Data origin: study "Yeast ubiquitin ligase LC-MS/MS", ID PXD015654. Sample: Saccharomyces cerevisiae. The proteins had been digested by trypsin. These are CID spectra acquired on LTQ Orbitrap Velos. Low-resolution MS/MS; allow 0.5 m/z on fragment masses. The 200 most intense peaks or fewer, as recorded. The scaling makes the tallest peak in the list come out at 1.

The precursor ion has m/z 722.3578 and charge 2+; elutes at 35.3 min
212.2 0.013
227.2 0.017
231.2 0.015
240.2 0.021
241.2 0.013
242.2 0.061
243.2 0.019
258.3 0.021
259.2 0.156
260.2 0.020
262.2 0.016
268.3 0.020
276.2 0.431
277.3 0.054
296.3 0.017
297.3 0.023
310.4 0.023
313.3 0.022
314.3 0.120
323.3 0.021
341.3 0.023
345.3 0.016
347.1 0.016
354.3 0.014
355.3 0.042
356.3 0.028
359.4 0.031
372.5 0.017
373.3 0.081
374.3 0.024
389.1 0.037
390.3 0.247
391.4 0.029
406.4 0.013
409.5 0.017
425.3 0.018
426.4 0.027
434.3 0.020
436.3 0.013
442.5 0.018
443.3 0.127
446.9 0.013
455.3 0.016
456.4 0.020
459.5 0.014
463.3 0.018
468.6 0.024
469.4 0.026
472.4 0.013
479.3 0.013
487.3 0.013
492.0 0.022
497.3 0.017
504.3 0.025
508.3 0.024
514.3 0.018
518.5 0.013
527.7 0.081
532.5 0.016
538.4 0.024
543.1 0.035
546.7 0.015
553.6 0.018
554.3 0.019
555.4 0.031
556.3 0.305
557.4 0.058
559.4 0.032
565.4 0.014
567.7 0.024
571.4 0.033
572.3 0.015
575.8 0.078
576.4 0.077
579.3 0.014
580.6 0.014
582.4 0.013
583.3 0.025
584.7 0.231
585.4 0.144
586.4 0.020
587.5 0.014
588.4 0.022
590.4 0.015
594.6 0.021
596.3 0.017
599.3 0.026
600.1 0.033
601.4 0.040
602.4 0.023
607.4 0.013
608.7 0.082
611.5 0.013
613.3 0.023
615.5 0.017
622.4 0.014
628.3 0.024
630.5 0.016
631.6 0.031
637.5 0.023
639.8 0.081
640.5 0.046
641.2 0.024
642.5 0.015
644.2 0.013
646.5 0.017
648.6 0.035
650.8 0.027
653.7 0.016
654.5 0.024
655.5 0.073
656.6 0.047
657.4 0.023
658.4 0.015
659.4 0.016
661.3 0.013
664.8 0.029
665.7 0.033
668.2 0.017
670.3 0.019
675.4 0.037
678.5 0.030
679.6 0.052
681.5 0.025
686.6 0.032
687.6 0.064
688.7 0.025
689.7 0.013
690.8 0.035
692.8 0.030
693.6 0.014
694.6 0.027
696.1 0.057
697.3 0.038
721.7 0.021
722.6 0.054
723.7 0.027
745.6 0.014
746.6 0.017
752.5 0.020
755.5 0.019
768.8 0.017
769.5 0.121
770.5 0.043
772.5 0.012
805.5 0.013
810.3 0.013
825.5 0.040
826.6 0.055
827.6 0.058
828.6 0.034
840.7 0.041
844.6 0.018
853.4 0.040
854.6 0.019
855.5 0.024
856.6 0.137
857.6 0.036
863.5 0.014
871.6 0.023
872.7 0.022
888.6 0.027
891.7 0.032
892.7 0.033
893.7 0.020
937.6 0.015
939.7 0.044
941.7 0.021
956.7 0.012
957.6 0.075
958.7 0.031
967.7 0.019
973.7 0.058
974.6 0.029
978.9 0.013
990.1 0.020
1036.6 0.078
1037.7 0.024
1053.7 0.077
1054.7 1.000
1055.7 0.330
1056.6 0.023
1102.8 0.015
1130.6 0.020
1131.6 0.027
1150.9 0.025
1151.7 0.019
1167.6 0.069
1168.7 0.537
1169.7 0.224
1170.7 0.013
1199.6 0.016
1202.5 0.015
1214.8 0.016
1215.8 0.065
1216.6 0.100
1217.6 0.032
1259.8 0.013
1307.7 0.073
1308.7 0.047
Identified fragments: y2 +ER[+10.0083] 314.3, y3 +E 443.3, y4 +L 556.3, y5 +V 655.5, y6 +N 769.5, y7 +S 856.6, y8 +T 957.6, y9 +P 1054.7, y9++ 527.7, y10 +N 1168.7, y10++ 584.7, b2 +FQ 276.2, b3 +N 390.3, b5 +PT 588.4, b6 +S 675.4, b8 +NV 888.6, y4-H2O 538.4, y5-H2O 637.5, y6-NH3 752.5, y9-H2O 1036.6, b2-H2O 258.3, b2-NH3 259.2, b3-NH3 373.3, b4-H2O 469.4, b5-NH3 571.4, b8-NH3 871.6, b3-NH3 M+1 374.3, b3 M+1 391.4, y4 M+1 557.4, b5-NH3 M+1 572.3, y6 M+1 770.5, y7 M+1 857.6, y8 M+1 958.7, y9-H2O M+1 1037.7, y9 M+1 1055.7, y10 M+1 1169.7
Suggested sequence: FQNPTSNVLEER[+10.0083] - 99%
Modified residues: a heavy SILAC label on R12; Formula: C55[13C]6H96N14[15N]4O22; Mass error: -1.3 ppm; Intensity explained: 52%; Backbone bonds with an ion: 9 of 11; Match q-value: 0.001; Source protein: Homocysteine/cysteine synthase (MET17, P06106)